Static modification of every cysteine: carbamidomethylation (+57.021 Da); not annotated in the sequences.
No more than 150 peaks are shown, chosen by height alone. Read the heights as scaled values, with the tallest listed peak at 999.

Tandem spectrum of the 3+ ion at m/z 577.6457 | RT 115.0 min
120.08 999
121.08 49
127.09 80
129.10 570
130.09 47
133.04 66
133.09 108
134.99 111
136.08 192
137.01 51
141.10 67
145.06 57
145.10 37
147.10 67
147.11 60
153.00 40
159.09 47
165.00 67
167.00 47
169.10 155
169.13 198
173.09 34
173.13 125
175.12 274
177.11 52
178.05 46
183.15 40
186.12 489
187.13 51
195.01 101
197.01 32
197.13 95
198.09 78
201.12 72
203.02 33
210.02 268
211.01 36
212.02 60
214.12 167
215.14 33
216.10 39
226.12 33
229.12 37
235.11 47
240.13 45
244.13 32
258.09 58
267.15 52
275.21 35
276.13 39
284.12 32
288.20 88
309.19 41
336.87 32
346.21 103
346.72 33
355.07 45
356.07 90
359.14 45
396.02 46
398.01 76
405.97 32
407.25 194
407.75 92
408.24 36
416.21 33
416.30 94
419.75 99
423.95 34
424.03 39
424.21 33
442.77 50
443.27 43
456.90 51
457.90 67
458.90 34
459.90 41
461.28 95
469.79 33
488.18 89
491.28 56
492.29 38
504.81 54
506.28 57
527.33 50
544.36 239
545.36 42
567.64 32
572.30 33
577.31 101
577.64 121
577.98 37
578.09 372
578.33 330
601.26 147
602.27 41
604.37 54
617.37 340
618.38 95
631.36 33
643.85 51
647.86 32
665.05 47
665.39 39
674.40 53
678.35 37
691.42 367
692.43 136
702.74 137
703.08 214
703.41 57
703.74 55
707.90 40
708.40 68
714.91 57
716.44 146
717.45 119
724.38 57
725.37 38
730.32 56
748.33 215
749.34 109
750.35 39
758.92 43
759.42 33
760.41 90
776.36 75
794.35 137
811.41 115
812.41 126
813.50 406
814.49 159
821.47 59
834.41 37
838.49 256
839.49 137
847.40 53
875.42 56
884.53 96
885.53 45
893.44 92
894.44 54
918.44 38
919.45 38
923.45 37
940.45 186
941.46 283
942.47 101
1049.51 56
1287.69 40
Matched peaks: 175.12: y1 +R; 288.20: y2 +I; 416.30: y3 +K; 544.36: y4 +Q; 691.42: y5 +F; 346.21: y5(2+); 838.49: y6 +F; 419.75: y6(2+); 643.85: y10(2+); 707.90: y11(2+) +K; 145.06: b2 +GS; 216.10: b3 +A; 893.44: b9; 527.33: y4-NH3; 674.40: y5-NH3; 821.47: y6-NH3; 198.09: b3-H2O; 214.12: b5-H2O(2+); 776.36: b8-H2O; 875.42: b9-H2O; 577.64: precursor(3+); 416.21: int. ATKD; 120.08: Imm-F; 121.08: Imm-F iso1; 346.72: y5(2+) iso1; 545.36: y4 iso1; 577.98: precursor(3+) iso1; 692.43: y5 iso1; 708.40: y11(2+) iso1; 839.49: y6 iso1; 894.44: b9 iso1
Best hit: GSATKDFSVFFQKIR
Confidence in the match: 99%
Other candidates: n/a
Modifications: none; Elemental formula: C80H123N21O22; Source protein: Mitochondrial proton/calcium exchanger protein (LETM1, O95202); Protein positions: 280-294; Protein's organism: Homo sapiens; Order not shown by the fragments: G1-S2, D6-V9
Probable co-eluting peptide: NVESFASMLR [z=2] - 577.31: y5; 724.38: y6; 811.41: y7; 940.45: y8

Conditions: The study's record names Homo sapiens and Mus musculus. Enzyme used for proteolysis: trypsin. Measurements were performed with Q Exactive as the instrument.